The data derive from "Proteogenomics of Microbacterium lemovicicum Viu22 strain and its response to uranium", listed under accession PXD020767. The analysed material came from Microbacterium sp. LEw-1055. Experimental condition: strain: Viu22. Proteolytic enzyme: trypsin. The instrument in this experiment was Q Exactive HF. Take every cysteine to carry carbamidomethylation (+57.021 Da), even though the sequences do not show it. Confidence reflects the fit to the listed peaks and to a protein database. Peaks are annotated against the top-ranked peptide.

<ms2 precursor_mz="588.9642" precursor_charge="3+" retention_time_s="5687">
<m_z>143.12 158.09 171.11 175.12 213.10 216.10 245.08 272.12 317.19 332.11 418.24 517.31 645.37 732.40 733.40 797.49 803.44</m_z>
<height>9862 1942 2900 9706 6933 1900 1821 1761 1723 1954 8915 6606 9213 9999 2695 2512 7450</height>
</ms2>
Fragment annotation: 143.12 VA-CO internal, 158.09 y1-NH3, 171.11 VA internal, 175.12 y1, 216.10 ASG internal, 245.08 DE internal, 272.12 AEA internal, 317.19 y3, 332.11 SDE internal, 418.24 y4, 517.31 y5, 645.37 y7, 732.40 y8, 803.44 y9
ID: FSDEVAEALASGAVTAAR [probable, 90%]
PTMs: none
Precursor error: +1.0 ppm
Matched intensity: 86%
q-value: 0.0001
Measured neutral mass: 1763.871 Da
Residues the ladder does not order: F1-L9, G12-A13